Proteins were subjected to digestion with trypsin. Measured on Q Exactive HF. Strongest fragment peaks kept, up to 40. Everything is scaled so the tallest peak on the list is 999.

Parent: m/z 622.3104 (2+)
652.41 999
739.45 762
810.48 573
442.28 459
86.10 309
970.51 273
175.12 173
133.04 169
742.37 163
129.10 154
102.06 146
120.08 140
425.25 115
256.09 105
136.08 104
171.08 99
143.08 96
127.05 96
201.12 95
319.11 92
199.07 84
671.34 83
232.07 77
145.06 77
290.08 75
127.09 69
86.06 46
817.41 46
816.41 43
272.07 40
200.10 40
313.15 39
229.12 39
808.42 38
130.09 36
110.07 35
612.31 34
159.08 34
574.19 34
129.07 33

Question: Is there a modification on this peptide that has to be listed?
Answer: Yes, as follows: carbamidomethylation on C4.

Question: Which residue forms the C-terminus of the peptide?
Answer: R, arginine.

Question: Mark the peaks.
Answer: 175.12: y1, 442.28: y4, 652.41: y6, 739.45: y7, 810.48: y8, 970.51: y9, 145.06: b2, 425.25: y4-NH3, 127.05: b2-H2O, 256.09: b3-H2O, 574.19: b6-H2O, 159.08: internal AS, 232.07: internal C(cam)A, 272.07: internal EC(cam)-H2O, 290.08: internal EC(cam), 319.11: internal C(cam)AS, 86.10: Imm-L/I, 102.06: Imm-E, 133.04: Imm-C(cam)

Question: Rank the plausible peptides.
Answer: GSEC(cam)ASPLPGLR (99%)

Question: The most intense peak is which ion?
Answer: For m/z 652.41, the assignment is y6: the last 6 residues (PLPGLR), charge 1+.